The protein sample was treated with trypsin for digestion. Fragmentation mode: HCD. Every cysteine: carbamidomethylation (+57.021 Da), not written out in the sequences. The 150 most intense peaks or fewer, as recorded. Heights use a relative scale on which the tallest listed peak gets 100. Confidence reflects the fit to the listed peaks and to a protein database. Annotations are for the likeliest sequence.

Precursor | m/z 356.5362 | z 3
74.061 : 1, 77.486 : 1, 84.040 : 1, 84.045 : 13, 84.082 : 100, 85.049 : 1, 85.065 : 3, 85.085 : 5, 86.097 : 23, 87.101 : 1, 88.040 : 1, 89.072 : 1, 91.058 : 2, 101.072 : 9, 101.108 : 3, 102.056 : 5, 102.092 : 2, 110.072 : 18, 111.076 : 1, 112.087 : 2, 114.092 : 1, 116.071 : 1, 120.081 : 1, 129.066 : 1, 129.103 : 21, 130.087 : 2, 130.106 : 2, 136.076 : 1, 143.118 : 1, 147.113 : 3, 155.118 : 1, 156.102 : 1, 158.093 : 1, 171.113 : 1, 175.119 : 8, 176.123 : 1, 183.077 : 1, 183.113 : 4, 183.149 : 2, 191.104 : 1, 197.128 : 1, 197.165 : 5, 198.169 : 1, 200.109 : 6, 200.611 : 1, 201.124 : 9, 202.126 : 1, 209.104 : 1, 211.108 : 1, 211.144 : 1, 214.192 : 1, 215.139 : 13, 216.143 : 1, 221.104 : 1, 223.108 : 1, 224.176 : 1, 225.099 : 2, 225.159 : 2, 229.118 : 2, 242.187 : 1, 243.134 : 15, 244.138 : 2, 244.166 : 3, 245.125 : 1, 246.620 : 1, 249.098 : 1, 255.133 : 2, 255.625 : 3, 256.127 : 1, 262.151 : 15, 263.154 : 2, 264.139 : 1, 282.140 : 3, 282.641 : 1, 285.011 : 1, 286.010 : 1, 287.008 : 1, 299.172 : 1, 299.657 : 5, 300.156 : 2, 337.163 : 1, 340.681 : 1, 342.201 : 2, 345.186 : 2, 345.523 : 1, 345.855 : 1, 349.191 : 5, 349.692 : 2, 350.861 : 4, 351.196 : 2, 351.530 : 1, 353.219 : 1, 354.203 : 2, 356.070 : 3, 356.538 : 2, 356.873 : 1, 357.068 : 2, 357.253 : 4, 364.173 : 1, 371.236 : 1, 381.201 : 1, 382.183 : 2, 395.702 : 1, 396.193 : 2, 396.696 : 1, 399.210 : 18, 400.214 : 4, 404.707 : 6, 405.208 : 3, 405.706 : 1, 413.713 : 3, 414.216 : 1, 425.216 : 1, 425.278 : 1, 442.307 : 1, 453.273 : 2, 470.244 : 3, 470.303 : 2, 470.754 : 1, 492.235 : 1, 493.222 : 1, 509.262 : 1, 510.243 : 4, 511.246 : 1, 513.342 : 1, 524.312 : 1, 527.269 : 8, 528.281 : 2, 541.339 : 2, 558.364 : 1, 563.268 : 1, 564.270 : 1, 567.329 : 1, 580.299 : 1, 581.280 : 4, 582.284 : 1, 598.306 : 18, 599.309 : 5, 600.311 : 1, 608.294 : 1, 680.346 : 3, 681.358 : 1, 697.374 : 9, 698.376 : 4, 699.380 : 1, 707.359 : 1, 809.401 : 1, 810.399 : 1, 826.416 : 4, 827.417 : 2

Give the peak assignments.
175.119: y1+ +R, 262.151: y2+ +S, 399.210: y3+ +H, 200.109: y3++, 527.269: y4+ +Q, 264.139: y4++, 598.306: y5+ +A, 299.657: y5++, 697.374: y6+ +V, 349.191: y6++, 826.416: y7+ +E, 413.713: y7++, 242.187: b2+ +KL, 470.303: b4+ +EV, 541.339: b5+ +A, 158.093: y1-NH3+, 244.138: y2-H2O+, 245.125: y2-NH3+, 381.201: y3-H2O+, 382.183: y3-NH3+, 191.104: y3-H2O++, 509.262: y4-H2O+, 510.243: y4-NH3+, 255.133: y4-H2O++, 255.625: y4-NH3++, 580.299: y5-H2O+, 581.280: y5-NH3+, 680.346: y6-NH3+, 340.681: y6-NH3++, 404.707: y7-H2O++, 224.176: b2-H2O+, 225.159: b2-NH3+, 353.219: b3-H2O+, 354.203: b3-NH3+, 453.273: b4-NH3+, 524.312: b5-NH3+, 101.108: a1+, 214.192: a2+, 442.307: a4+, 513.342: a5+, 350.861: parent-NH3+++, 356.538: parent+++, 143.118: int. VA-CO, 171.113: int. VA, 201.124: int. EV-CO, 211.108: int. EV-H2O, 215.139: int. LE-CO, 225.099: int. HS, 229.118: int. EV, 243.134: int. LE, 299.172: int. VAQ, 300.156: int. EVA, 337.163: int. AQH, 342.201: int. LEV, 84.045: imm(E-H2O), 84.082: imm(K-NH3), 86.097: imm(L/I), 101.072: imm(Q), 102.056: imm(E), 110.072: imm(H), 112.087: imm(R-NH3), 85.049: imm(E-H2O) isotope, 85.085: imm(K-NH3) isotope, 87.101: imm(L/I) isotope, 111.076: imm(H) isotope, 176.123: y1+ isotope, 200.611: y3++ isotope, 202.126: int. EV-CO isotope, 216.143: int. LE-CO isotope, 256.127: y4-NH3++ isotope, 263.154: y2+ isotope, 349.692: y6++ isotope, 351.196: parent-NH3+++ isotope, 351.530: parent-NH3+++ 2nd isotope, 356.873: parent+++ isotope, 400.214: y3+ isotope, 405.208: y7-H2O++ isotope, 405.706: y7-H2O++ 2nd isotope, 414.216: y7++ isotope, 511.246: y4-NH3+ isotope, 582.284: y5-NH3+ isotope, 599.309: y5+ isotope, 600.311: y5+ 2nd isotope, 698.376: y6+ isotope, 699.380: y6+ 2nd isotope, 827.417: y7+ isotope

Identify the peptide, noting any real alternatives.
* KLEVAQHSR (99%)

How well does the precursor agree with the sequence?
The expected m/z is 356.5367, making the error -1.5 ppm.

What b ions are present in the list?
b2, b4 and b5.